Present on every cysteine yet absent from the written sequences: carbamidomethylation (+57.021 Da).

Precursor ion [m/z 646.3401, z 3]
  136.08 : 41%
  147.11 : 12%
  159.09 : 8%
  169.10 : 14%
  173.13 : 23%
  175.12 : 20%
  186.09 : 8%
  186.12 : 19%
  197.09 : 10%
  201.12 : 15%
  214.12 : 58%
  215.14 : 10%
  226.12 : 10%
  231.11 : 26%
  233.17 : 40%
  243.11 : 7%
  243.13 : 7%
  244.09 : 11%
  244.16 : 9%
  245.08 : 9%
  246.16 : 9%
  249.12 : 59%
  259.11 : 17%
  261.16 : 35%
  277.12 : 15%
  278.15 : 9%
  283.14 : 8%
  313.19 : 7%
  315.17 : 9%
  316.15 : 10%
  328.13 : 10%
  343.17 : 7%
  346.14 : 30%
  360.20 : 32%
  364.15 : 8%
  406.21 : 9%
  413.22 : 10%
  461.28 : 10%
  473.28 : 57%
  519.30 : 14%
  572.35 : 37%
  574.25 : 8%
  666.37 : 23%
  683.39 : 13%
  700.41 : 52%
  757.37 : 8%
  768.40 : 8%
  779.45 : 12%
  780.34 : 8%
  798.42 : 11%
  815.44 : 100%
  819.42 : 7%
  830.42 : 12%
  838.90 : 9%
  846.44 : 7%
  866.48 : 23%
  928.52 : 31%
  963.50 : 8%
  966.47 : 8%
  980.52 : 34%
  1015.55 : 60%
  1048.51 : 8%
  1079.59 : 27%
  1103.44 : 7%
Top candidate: LETDINQLEIALDHANK
Confidence: 90%
Formula: C83H137N23O30 | Calculated mass: 1935.9902 Da | Precursor error: +4.3 ppm | Matched intensity: 7% | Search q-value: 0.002 | Measured neutral mass: 1935.998 Da
Matched peaks:
  136.08 : 41% "unassigned"
  147.11 : 12% "y1+"
  159.09 : 8% "unassigned"
  169.10 : 14% "unassigned"
  173.13 : 23% "unassigned"
  175.12 : 20% "unassigned"
  186.09 : 8% "unassigned"
  186.12 : 19% "unassigned"
  197.09 : 10% "unassigned"
  201.12 : 15% "unassigned"
  214.12 : 58% "unassigned"
  215.14 : 10% "a2+"
  226.12 : 10% "unassigned"
  231.11 : 26% "unassigned"
  233.17 : 40% "unassigned"
  243.11 : 7% "unassigned"
  243.13 : 7% "b2+"
  244.09 : 11% "unassigned"
  244.16 : 9% "unassigned"
  245.08 : 9% "unassigned"
  246.16 : 9% "unassigned"
  249.12 : 59% "unassigned"
  259.11 : 17% "unassigned"
  261.16 : 35% "y2+"
  277.12 : 15% "unassigned"
  278.15 : 9% "unassigned"
  283.14 : 8% "unassigned"
  313.19 : 7% "unassigned"
  315.17 : 9% "y3-NH3+"
  316.15 : 10% "unassigned"
  328.13 : 10% "unassigned"
  343.17 : 7% "unassigned"
  346.14 : 30% "unassigned"
  360.20 : 32% "unassigned"
  364.15 : 8% "unassigned"
  406.21 : 9% "unassigned"
  413.22 : 10% "unassigned"
  461.28 : 10% "unassigned"
  473.28 : 57% "unassigned"
  519.30 : 14% "unassigned"
  572.35 : 37% "unassigned"
  574.25 : 8% "unassigned"
  666.37 : 23% "unassigned"
  683.39 : 13% "unassigned"
  700.41 : 52% "unassigned"
  757.37 : 8% "unassigned"
  768.40 : 8% "y7+"
  779.45 : 12% "unassigned"
  780.34 : 8% "unassigned"
  798.42 : 11% "unassigned"
  815.44 : 100% "unassigned"
  819.42 : 7% "unassigned"
  830.42 : 12% "b15-NH3++"
  838.90 : 9% "unassigned"
  846.44 : 7% "unassigned"
  866.48 : 23% "unassigned"
  928.52 : 31% "unassigned"
  963.50 : 8% "unassigned"
  966.47 : 8% "unassigned"
  980.52 : 34% "unassigned"
  1015.55 : 60% "unassigned"
  1048.51 : 8% "unassigned"
  1079.59 : 27% "unassigned"
  1103.44 : 7% "unassigned"

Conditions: The proteins underwent trypsin digestion. Fragmentation = HCD.